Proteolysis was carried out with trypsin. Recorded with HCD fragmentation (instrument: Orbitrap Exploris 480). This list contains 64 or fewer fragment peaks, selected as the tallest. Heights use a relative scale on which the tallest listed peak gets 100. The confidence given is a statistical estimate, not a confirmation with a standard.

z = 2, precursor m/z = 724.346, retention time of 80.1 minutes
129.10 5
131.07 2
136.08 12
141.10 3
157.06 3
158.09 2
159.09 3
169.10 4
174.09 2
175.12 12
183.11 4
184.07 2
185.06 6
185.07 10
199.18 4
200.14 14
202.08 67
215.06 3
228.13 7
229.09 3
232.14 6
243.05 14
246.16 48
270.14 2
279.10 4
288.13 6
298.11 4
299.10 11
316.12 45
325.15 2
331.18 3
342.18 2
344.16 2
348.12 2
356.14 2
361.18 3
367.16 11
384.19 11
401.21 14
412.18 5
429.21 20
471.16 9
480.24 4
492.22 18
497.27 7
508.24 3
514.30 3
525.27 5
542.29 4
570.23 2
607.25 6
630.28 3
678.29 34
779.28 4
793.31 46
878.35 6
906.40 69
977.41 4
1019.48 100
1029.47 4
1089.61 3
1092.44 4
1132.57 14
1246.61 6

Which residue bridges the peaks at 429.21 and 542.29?
Here the gap is 113.08, a match for leucine or isoleucine (L/I) with its residue mass of 113.08.

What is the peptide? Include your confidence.
SNNILLDADMDAR, probability 99%

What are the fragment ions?
| m/z | ion |
|---|---|
| 1019.48 | y9 |
| 906.40 | y8 |
| 202.08 | b2 |
| 246.16 | y2 |
| 793.31 | y7 |
| 316.12 | b3 |
| 678.29 | y6 |
| 429.21 | b4 |
| 492.22 | y4 |
| 401.21 | a4 |
| 200.14 | internal NI-CO |
| 1132.57 | y10 |
| 175.12 | y1 |
| 299.10 | b3-NH3 |
| 228.13 | internal NI |
| 185.06 | b2-NH3 |
| 288.13 | a3 |
| 1246.61 | y11 |
| 607.25 | y5 |
| 412.18 | b4-NH3 |
| 525.27 | b5-NH3 |
| 298.11 | b3-H2O |
| 542.29 | b5 |
| 229.09 | internal NN |
| 361.18 | y3 |
| 514.30 | a5 |
| 342.18 | internal NNI |
| 158.09 | y1-NH3 |
| 184.07 | b2-H2O |
| 344.16 | y3-NH3 |
| 174.09 | a2 |